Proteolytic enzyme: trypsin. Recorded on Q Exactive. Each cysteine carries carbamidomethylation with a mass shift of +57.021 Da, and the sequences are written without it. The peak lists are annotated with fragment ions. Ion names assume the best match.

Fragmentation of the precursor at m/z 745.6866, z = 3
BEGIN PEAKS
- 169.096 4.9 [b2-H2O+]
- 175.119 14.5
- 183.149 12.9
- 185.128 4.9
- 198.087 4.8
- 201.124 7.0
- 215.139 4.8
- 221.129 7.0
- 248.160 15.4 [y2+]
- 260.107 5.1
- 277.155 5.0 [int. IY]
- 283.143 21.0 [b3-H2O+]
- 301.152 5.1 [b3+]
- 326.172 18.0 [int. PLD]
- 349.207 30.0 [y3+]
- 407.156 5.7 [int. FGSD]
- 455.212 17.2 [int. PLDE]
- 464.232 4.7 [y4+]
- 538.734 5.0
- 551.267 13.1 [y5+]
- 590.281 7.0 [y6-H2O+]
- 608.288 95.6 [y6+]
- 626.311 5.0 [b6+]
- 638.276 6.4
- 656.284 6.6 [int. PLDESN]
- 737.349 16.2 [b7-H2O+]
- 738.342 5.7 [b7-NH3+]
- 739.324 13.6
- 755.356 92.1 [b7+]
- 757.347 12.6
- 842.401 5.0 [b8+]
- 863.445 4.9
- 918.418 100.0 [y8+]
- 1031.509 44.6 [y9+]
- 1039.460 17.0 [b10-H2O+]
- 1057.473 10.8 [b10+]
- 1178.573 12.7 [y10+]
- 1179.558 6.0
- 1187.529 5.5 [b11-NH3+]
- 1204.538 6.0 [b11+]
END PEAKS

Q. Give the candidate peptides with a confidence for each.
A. VSNPLDESNTFIYFGSDTTK
Posterior probability: 99%

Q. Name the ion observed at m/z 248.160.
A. m/z 248.160 corresponds to y2+, i.e. the last 2 residues (TK), charge 1+.

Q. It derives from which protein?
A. VCBS repeat-containing protein (PANT1444_LOCUS15376, A0A7S0EZN5), residues 153 to 172.

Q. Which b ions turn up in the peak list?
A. b3, b6, b7, b8, b10 and b11.